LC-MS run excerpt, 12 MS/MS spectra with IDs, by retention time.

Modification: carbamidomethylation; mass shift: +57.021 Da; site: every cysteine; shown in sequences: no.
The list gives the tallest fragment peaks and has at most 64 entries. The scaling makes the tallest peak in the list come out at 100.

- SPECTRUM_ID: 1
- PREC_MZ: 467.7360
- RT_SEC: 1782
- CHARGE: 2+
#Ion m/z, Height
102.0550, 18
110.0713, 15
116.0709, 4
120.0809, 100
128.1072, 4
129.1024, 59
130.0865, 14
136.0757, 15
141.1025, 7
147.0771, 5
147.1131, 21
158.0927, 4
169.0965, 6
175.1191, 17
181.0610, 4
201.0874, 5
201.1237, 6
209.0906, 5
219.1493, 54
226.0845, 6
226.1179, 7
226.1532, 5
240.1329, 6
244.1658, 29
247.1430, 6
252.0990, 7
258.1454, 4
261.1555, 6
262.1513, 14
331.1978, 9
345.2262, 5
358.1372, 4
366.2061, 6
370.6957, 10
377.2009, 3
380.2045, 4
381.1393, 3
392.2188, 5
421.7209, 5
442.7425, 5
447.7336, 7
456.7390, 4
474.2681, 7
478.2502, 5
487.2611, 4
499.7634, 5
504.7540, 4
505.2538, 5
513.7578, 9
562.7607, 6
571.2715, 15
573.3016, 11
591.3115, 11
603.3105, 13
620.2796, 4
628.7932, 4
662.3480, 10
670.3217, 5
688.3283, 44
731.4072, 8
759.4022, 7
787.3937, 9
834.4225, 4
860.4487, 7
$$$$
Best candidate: FVDGNASPK
Estimated confidence: secure, 99%
Other contenders: none in contention
Modified residues: none
Chemical formula: C41H63N11O14
Calculated mass: 933.4556 Da
Share of listed intensity explained: 51%
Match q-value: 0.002
Residues whose order the peaks leave open: G4-A6
Interpreted peaks:
mz,ion
120.0809,immonium F
129.1024,y1-H2O
130.0865,y1-NH3
147.1131,y1
219.1493,a2
226.1532,y2-H2O
244.1658,y2
247.1430,b2
331.1978,y3
358.1372,int DGNA
573.3016,y6
670.3217,y7-H2O
688.3283,y7
787.3937,y8

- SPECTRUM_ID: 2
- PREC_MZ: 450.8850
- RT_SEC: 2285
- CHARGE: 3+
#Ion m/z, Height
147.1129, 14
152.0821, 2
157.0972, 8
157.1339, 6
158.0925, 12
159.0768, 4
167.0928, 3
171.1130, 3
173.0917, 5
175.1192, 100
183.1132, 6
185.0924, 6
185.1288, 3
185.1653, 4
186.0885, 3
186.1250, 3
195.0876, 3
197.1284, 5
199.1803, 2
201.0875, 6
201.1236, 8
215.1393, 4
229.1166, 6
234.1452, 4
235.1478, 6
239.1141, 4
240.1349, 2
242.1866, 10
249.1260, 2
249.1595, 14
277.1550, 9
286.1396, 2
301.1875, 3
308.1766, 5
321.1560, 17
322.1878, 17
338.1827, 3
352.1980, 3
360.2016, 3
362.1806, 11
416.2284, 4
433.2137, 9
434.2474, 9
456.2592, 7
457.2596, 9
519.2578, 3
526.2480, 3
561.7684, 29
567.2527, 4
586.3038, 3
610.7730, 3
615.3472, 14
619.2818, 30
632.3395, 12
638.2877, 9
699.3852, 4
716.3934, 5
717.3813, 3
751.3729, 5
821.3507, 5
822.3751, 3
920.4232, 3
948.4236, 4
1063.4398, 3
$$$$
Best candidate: LDANVDRYNDR
Estimated confidence: secure, 99%
Other contenders: none in contention
Modified residues: none
Chemical formula: C55H87N19O21
Calculated mass: 1349.6324 Da
Share of listed intensity explained: 42%
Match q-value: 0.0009
Residues whose order the peaks leave open: N4-D6, Y8-D10
Interpreted peaks:
mz,ion
158.0925,y1-NH3
175.1192,y1
186.0885,int AN
201.1236,a2
229.1166,b2
362.1806,y5(2+)
526.2480,y8(2+)
561.7684,y9(2+)
567.2527,y4
610.7730,y10-NH3(2+)
619.2818,y10(2+)
821.3507,y6-NH3
920.4232,y7-NH3

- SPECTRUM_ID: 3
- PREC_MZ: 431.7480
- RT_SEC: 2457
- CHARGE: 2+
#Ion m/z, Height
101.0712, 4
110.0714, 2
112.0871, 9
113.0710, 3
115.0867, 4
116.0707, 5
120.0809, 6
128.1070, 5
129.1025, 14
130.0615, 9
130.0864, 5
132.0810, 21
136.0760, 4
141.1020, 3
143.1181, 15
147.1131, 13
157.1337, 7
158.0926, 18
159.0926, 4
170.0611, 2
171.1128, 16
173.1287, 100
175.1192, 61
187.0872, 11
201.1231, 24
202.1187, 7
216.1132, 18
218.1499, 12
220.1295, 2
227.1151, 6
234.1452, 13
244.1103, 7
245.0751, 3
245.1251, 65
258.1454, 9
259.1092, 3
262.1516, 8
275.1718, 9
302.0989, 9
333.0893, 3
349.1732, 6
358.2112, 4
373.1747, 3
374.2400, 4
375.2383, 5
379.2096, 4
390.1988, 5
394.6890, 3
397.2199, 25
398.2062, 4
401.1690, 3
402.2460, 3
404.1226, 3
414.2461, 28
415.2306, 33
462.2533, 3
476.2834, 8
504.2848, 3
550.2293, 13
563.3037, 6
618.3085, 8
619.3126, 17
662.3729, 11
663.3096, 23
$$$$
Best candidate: TVVTIDSK
Estimated confidence: secure, 99%
Other contenders: none in contention
Modified residues: none
Chemical formula: C37H67N9O14
Calculated mass: 861.4807 Da
Share of listed intensity explained: 26%
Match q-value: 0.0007
Residues whose order the peaks leave open: T1-V2
Interpreted peaks:
mz,ion
129.1025,y1-H2O
130.0864,y1-NH3
147.1131,y1
173.1287,a2
201.1231,b2
234.1452,y2
349.1732,y3
462.2533,y4
563.3037,y5
662.3729,y6

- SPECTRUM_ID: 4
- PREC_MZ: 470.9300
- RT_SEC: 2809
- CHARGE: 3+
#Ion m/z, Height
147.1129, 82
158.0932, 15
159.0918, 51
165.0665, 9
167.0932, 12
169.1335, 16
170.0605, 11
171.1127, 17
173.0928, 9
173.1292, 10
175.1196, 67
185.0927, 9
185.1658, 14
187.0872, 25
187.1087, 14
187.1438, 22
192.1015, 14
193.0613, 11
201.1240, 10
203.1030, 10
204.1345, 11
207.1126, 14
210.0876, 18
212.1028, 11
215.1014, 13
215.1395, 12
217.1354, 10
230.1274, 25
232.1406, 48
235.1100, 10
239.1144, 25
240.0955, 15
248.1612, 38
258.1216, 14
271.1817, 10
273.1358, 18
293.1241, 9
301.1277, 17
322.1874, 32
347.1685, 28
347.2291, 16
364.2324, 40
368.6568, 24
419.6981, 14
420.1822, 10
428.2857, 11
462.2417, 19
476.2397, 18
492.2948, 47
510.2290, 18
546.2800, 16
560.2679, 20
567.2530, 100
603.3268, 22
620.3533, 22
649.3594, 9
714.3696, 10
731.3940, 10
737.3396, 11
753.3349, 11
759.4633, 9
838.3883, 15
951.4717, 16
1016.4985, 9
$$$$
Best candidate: LTHYHEGLLVTK
Estimated confidence: secure, 99%
Other contenders: none in contention
Modified residues: none
Chemical formula: C65H103N17O18
Calculated mass: 1409.7667 Da
Share of listed intensity explained: 19%
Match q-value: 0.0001
Residues whose order the peaks leave open: L1-T2, H3-H5, E6-G7
Interpreted peaks:
mz,ion
147.1129,y1
187.1438,a2
215.1395,b2
248.1612,y2
347.2291,y3
419.6981,b7(2+)
476.2397,b8(2+)
759.4633,y7
838.3883,b7
951.4717,b8

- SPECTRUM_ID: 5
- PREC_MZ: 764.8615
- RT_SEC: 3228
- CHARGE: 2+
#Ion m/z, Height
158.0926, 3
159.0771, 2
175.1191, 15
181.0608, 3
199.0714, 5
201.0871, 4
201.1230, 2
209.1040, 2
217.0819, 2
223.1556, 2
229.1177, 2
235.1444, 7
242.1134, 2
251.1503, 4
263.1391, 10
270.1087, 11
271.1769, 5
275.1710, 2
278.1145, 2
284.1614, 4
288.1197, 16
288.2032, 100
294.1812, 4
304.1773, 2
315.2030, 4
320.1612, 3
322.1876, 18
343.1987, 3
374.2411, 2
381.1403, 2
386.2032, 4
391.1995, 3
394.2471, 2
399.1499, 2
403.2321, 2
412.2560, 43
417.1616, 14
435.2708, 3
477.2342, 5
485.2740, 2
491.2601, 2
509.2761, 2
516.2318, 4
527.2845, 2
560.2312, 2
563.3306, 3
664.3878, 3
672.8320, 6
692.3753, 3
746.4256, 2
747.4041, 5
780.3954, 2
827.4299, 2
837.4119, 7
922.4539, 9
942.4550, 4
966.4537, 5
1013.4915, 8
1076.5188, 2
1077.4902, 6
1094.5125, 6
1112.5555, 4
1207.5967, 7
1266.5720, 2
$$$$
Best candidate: [Acetyl]-SSAEVADNSVDPPAK
Estimated confidence: secure, 99%
Other contenders: none in contention
Modified residues: acetylation on the N-terminus
Chemical formula: C63H101N17O27
Calculated mass: 1527.7053 Da
Share of listed intensity explained: 31%
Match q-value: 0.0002
Residues whose order the peaks leave open: S1-S2, N8-V10, P13-K15
Interpreted peaks:
mz,ion
199.0714,b2-H2O
201.1230,y2-NH3
217.0819,b2
270.1087,b3-H2O
288.1197,b3
315.2030,y3
394.2471,y4-H2O
399.1499,b4-H2O
412.2560,y4
417.1616,b4
509.2761,y5-H2O
516.2318,b5
527.2845,y5
827.4299,y8
942.4550,y9
1013.4915,y10
1112.5555,y11

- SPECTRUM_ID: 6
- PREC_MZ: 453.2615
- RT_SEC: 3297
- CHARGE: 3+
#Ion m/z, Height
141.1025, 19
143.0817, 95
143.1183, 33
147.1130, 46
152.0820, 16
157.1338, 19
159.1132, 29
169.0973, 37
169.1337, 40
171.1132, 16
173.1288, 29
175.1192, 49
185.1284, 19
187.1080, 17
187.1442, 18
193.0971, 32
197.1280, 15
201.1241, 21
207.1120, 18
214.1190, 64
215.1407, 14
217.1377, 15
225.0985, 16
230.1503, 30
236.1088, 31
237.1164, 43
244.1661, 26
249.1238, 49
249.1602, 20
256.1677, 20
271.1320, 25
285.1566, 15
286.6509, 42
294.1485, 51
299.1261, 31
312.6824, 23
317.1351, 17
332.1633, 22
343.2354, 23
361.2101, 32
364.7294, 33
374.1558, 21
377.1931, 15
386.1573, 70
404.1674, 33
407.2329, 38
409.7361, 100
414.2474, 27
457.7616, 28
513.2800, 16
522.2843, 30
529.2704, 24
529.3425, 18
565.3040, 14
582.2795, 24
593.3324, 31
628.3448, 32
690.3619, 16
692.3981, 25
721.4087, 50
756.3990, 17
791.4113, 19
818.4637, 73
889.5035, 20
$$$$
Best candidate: AAAAALAPPHAQLR
Estimated confidence: secure, 99%
Other contenders: none in contention
Modified residues: none
Chemical formula: C60H100N20O16
Calculated mass: 1356.7626 Da
Share of listed intensity explained: 28%
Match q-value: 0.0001
Residues whose order the peaks leave open: A5-L6, H10-L13
Interpreted peaks:
mz,ion
143.0817,b2
175.1192,y1
214.1190,b3
256.1677,int AAL
285.1566,b4
312.6824,y5(2+)
361.2101,y6(2+)
409.7361,y7(2+)
721.4087,y6
818.4637,y7
889.5035,y8

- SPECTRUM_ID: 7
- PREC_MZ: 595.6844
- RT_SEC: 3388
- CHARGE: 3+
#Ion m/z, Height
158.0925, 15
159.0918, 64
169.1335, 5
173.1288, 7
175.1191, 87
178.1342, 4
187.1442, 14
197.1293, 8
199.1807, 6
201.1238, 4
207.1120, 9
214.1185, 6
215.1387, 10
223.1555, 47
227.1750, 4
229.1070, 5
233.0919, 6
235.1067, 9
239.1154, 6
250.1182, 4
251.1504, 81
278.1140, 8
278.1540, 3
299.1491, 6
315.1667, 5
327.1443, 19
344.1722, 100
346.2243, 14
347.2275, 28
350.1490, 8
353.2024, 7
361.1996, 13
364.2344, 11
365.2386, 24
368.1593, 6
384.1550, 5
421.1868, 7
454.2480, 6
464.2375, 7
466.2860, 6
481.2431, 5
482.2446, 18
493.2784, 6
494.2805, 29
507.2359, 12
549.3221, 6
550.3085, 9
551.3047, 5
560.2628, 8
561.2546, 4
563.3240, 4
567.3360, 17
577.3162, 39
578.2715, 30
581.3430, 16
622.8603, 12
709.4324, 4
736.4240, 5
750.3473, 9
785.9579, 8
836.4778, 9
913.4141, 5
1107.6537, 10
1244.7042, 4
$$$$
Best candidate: LTVNLHGEIVKPHTVK
Estimated confidence: probable, 90%
Other contenders: none in contention
Modified residues: none
Chemical formula: C81H137N23O22
Calculated mass: 1784.0309 Da
Share of listed intensity explained: 15%
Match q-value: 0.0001
Residues whose order the peaks leave open: N4-L5, G7-V10, P12-H13, T14-K16
Interpreted peaks:
mz,ion
187.1442,a2
197.1293,b2-H2O
215.1387,b2
347.2275,y3
466.2860,y4-H2O
563.3240,y5-H2O
581.3430,y5
622.8603,y11(2+)
709.4324,y6
736.4240,y13(2+)
785.9579,y14(2+)
836.4778,y15(2+)
1107.6537,y10
1244.7042,y11

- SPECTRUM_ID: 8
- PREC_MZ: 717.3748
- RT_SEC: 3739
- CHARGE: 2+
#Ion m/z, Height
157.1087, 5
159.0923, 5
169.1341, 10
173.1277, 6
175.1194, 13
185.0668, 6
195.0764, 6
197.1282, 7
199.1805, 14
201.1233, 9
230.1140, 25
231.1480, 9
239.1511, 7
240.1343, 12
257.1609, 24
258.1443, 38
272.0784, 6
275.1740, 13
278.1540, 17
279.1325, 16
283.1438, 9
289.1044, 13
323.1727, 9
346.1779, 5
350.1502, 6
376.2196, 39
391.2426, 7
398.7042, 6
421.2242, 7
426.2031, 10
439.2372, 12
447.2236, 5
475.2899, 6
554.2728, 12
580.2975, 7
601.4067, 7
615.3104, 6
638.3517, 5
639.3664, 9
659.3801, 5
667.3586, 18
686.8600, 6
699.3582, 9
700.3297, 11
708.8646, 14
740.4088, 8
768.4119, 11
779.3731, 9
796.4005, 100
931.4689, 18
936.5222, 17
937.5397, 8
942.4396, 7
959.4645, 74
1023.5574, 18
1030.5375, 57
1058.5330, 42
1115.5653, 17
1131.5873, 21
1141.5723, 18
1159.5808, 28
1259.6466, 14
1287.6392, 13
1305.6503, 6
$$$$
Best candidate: RYAYIEYVTQK
Estimated confidence: secure, 99%
Other contenders: none in contention
Modified residues: none
Chemical formula: C67H100N16O19
Calculated mass: 1432.7351 Da
Share of listed intensity explained: 65%
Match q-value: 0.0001
Residues whose order the peaks leave open: R1-Y4
Interpreted peaks:
mz,ion
173.1277,int VT-CO
201.1233,int VT
230.1140,int TQ
257.1609,y2-H2O
258.1443,y2-NH3
275.1740,y2
376.2196,y3
398.7042,b6(2+)
475.2899,y4
554.2728,b4
580.2975,b9(2+)
638.3517,y5
639.3664,a5
667.3586,b5
708.8646,precursor-NH3(2+)
779.3731,b6-NH3
796.4005,b6
931.4689,a7
942.4396,b7-NH3
959.4645,b7
1030.5375,a8
1058.5330,b8
1131.5873,a9
1141.5723,b9-H2O
1159.5808,b9
1259.6466,a10
1287.6392,b10

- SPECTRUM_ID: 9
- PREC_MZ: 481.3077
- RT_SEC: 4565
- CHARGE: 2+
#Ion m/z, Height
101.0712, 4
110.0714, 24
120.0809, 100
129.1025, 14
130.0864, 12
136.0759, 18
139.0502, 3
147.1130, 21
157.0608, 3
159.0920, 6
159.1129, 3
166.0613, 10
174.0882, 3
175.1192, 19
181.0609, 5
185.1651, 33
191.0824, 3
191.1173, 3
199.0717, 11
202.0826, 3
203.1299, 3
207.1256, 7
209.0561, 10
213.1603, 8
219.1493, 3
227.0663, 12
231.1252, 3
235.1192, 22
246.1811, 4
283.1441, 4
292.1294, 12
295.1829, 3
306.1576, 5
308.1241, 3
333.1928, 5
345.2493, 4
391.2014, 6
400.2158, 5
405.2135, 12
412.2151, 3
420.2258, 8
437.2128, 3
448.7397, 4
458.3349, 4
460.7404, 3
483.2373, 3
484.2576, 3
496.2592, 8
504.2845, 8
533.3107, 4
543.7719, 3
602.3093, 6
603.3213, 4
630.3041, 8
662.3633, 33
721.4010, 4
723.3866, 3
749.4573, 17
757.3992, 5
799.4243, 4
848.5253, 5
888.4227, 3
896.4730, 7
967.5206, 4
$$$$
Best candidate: IVYQLVVK
Estimated confidence: secure, 99%
Other contenders: none in contention
Modified residues: none
Chemical formula: C47H80N10O11
Calculated mass: 960.6008 Da
Share of listed intensity explained: 29%
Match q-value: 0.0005
Residues whose order the peaks leave open: Y3-Q4
Interpreted peaks:
mz,ion
101.0712,immonium Q
129.1025,y1-H2O
130.0864,y1-NH3
136.0759,immonium Y
147.1130,y1
185.1651,a2
213.1603,b2
246.1811,y2
345.2493,y3
391.2014,int VYQ
405.2135,int YQL
458.3349,y4
504.2845,b4
749.4573,y6
848.5253,y7

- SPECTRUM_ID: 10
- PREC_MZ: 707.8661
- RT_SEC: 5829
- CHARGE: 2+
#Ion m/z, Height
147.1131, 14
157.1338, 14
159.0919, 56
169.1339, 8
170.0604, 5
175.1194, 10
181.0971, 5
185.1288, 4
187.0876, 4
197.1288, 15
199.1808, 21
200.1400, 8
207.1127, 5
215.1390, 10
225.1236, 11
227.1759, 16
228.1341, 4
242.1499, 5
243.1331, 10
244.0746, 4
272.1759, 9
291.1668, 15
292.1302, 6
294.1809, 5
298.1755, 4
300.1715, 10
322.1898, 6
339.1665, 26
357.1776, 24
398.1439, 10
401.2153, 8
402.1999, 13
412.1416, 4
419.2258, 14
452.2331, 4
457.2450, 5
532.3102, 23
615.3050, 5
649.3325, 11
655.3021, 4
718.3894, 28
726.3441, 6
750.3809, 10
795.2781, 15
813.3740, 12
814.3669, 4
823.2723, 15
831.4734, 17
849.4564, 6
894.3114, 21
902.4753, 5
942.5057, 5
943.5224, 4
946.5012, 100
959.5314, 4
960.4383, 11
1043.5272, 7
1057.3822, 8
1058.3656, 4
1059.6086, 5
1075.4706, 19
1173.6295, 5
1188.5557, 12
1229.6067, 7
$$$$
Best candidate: LLIDFSASYTER
Estimated confidence: probable, 90%
Other contenders: none in contention
Modified residues: none
Chemical formula: C64H99N15O21
Calculated mass: 1413.7140 Da
Share of listed intensity explained: 15%
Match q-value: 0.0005
Residues whose order the peaks leave open: S8-E11
Interpreted peaks:
mz,ion
175.1194,y1
199.1808,a2
227.1759,b2
655.3021,y5
726.3441,y6
813.3740,y7
960.4383,y8
1075.4706,y9
1188.5557,y10

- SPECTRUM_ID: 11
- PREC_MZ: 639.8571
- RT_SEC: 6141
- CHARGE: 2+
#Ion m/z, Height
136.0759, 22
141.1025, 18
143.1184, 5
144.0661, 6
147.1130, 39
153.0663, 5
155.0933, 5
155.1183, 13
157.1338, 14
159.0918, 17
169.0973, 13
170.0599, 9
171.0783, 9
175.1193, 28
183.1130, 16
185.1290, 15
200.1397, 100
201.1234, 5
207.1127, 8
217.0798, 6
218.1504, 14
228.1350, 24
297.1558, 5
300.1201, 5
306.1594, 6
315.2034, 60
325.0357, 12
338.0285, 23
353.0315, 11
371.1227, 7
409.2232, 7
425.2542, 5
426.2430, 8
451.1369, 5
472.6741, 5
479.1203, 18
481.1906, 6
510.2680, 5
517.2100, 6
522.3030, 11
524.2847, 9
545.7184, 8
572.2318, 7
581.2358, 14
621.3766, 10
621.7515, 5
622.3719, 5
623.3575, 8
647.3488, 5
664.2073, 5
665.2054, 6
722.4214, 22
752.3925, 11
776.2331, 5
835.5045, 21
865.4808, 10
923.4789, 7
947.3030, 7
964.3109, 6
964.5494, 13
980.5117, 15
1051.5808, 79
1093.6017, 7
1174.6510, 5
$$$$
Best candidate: NISELTVLSFR
Estimated confidence: secure, 99%
Other contenders: none in contention
Modified residues: none
Chemical formula: C57H95N15O18
Calculated mass: 1277.6980 Da
Share of listed intensity explained: 36%
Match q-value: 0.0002
Residues whose order the peaks leave open: N1-I2, S9-F10
Interpreted peaks:
mz,ion
175.1193,y1
200.1397,a2
228.1350,b2
297.1558,b3-H2O
409.2232,y3
522.3030,y4
621.3766,y5
722.4214,y6
835.5045,y7
964.5494,y8
1051.5808,y9

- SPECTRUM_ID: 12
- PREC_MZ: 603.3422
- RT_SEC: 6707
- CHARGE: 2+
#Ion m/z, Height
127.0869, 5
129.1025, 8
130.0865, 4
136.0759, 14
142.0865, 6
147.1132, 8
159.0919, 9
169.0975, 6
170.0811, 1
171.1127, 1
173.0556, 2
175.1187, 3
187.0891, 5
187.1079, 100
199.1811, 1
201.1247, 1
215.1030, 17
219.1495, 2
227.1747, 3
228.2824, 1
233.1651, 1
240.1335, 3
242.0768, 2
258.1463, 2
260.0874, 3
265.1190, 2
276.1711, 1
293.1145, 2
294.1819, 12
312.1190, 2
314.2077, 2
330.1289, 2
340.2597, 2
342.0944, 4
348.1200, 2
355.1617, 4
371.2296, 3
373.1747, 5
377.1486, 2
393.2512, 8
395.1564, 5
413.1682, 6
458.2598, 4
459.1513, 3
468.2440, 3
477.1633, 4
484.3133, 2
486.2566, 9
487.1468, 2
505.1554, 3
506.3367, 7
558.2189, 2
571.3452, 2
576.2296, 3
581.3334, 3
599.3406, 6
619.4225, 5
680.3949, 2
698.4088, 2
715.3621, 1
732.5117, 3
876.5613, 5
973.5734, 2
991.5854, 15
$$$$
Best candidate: DVDGSLLLVFK
Estimated confidence: secure, 99%
Other contenders: none in contention
Modified residues: none
Chemical formula: C56H92N12O17
Calculated mass: 1204.6703 Da
Share of listed intensity explained: 63%
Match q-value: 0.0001
Residues whose order the peaks leave open: D1-V2, G4-S5
Interpreted peaks:
mz,ion
129.1025,y1-H2O
130.0865,y1-NH3
147.1132,y1
173.0556,int DG
187.1079,a2
199.1811,int LL-CO
201.1247,int SL
215.1030,b2
227.1747,int LL
240.1335,int GSL-H2O
242.0768,int DGS-H2O
258.1463,int GSL
260.0874,int DGS
276.1711,y2-H2O
294.1819,y2
312.1190,b3-H2O
314.2077,int SLL
330.1289,b3
340.2597,int LLL
371.2296,int GSLL
373.1747,int DGSL
393.2512,y3
506.3367,y4
619.4225,y5
732.5117,y6
876.5613,y8
973.5734,y9-H2O
991.5854,y9

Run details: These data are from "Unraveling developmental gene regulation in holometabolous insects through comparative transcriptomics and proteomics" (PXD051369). The sample material stems from Bombyx mori. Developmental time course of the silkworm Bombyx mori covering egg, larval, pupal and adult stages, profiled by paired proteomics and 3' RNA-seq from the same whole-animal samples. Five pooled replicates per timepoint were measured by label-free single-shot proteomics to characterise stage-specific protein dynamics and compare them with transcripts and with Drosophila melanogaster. Sample details: material: whole animal; time: egg, freshly laid (white); stage: egg. Enzymatic digestion was performed using trypsin. Mass spectrometer: Orbitrap Exploris 480. Fragmentation method: HCD.